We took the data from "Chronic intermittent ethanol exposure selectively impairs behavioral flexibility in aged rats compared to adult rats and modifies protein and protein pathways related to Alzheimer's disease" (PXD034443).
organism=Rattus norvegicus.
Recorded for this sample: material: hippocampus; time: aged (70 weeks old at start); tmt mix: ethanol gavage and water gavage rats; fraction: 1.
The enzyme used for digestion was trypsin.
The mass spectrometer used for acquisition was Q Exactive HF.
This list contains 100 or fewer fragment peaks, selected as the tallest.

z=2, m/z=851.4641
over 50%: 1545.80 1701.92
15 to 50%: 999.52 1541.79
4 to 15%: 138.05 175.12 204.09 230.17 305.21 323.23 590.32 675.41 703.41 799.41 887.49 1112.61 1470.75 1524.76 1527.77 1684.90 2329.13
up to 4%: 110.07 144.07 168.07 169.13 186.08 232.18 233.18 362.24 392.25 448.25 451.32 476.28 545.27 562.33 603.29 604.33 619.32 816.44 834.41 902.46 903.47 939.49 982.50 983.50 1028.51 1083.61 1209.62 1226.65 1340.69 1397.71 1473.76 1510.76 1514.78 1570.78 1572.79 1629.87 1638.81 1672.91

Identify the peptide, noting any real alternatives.
(tmtpro)-GNNLPSPVGNSVSR [firm]

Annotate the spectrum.
| m/z | ion |
|---|---|
| 175.12 | y1 |
| 305.21 | cleaved tag |
| 362.24 | b1 |
| 448.25 | y4 |
| 476.28 | b2 |
| 545.27 | y5-NH3 |
| 562.33 | a3 |
| 590.32 | b3 |
| 619.32 | y6 |
| 675.41 | a4 |
| 703.41 | b4 |
| 887.49 | b6 |
| 902.46 | y9 |
| 903.47 | y9 13C |
| 982.50 | y10-NH3 |
| 999.52 | y10 |
| 1083.61 | b8 |
| 1112.61 | y11 |
| 1209.62 | y12-NH3 |
| 1226.65 | y12 |
| 1340.69 | y13 |
| 1701.92 | parent |